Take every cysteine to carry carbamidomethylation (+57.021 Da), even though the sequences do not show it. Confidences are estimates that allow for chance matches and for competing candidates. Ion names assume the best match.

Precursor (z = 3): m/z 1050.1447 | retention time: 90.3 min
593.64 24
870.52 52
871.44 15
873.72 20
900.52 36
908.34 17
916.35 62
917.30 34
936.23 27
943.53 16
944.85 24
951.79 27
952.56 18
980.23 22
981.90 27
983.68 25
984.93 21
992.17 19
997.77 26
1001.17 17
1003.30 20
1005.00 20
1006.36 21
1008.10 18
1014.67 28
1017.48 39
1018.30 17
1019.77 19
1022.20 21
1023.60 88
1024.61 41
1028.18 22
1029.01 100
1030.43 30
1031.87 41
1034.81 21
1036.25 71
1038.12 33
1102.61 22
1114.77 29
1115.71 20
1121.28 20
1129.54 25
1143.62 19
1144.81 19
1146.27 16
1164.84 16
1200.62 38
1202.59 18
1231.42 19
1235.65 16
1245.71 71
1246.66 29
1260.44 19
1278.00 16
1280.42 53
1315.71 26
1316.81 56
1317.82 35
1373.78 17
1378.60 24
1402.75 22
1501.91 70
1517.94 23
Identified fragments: no assignments
Peptide: no peptide assigned

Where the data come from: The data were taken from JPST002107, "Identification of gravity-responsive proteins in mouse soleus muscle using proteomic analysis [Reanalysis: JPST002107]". Source species: Mus musculus. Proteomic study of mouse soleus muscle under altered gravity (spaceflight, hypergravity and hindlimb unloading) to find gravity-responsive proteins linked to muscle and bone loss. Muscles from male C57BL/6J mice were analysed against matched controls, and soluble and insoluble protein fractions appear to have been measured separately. The digestion used trypsin. Instrument: LTQ Orbitrap Elite, CID. Fragment masses are of low resolution, good to about 0.5 m/z.